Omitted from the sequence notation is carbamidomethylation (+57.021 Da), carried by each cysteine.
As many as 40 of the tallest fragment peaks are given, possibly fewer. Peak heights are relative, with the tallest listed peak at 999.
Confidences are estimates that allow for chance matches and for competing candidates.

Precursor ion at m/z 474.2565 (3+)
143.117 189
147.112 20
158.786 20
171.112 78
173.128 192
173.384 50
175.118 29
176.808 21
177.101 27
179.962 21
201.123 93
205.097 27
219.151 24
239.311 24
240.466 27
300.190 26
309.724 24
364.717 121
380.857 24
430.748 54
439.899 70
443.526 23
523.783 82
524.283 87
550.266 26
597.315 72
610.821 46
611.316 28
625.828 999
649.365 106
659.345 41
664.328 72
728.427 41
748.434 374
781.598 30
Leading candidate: AVGFADELSSLRR (0.90)
PTMs: none; Chemical formula: C61H101N19O20; Calculated monoisotopic mass: 1419.7470 Da; Explained intensity: 61%; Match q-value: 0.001; Measured neutral mass: 1419.748 Da
Peak labels: 175.12 y1 +R | 430.75 y7++ | 523.78 y9++ +AD | 597.32 y10++ +F | 625.83 y11++ +G | 171.11 b2 +AV | 143.12 a2 | 173.13 int. LS-CO | 177.10 int. GF-CO | 201.12 int. LS | 205.10 int. GF | 524.28 y9++ iso1

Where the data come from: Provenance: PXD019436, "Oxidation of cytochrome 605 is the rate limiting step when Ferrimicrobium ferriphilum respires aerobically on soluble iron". The sample analysed here came from Ferrimicrobium acidiphilum DSM 19497. Experimental condition: strain: DSM 19497; material: cells. The protein sample was treated with trypsin for digestion. Instrument = Orbitrap Fusion; fragmentation = HCD.